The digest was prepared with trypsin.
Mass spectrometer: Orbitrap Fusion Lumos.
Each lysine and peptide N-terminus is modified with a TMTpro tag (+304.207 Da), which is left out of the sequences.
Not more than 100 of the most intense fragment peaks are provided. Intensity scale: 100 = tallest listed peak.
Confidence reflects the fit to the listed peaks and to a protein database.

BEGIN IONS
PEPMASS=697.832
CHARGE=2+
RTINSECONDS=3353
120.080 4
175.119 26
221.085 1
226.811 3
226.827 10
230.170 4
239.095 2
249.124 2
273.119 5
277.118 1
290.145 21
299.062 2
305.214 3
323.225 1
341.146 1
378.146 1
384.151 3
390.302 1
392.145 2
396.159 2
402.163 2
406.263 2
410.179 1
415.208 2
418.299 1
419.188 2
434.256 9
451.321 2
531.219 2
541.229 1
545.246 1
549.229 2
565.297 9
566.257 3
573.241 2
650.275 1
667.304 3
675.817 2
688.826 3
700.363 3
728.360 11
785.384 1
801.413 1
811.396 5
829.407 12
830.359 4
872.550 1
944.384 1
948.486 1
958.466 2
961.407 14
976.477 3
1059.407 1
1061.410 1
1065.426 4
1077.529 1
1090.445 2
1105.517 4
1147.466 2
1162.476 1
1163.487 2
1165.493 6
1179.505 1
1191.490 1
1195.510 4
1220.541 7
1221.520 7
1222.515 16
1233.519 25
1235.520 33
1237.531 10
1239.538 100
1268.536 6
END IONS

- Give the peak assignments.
  y1 +R: 175.12
y2 +D: 290.15
y3 +E: 419.19
y4 +F: 566.26
y5 +T: 667.30
y6 +Y: 830.36
y7 +M: 961.41
b1 +E: 434.26
b2 +M: 565.30
b3 +Y: 728.36
b4 +T: 829.41
b5 +F: 976.48
b6 +E: 1105.52
b7 +D: 1220.54
y2-17: 273.12
y3-17: 402.16
y4-17: 549.23
y5-17: 650.28
y7-17: 944.38
b4-18: 811.40
b5-18: 958.47
a1: 406.26
a3: 700.36
a4: 801.41
a5: 948.49
a6: 1077.53
p-18^2: 688.83
internal MYT-18: 378.15
internal FED: 392.15
internal MYT: 396.16
internal YTFE: 541.23
imm. F: 120.08
intact tag: 305.21

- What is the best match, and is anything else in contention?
    EMYTFEDR	very high, 99%

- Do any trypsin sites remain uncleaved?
  No, none.

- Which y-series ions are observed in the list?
  y1, y2, y3, y4, y5, y6 and y7.

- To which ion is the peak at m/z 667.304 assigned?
  The ion observed at m/z 667.304 is y5. It represents the last 5 residues (TFEDR), charge 1+.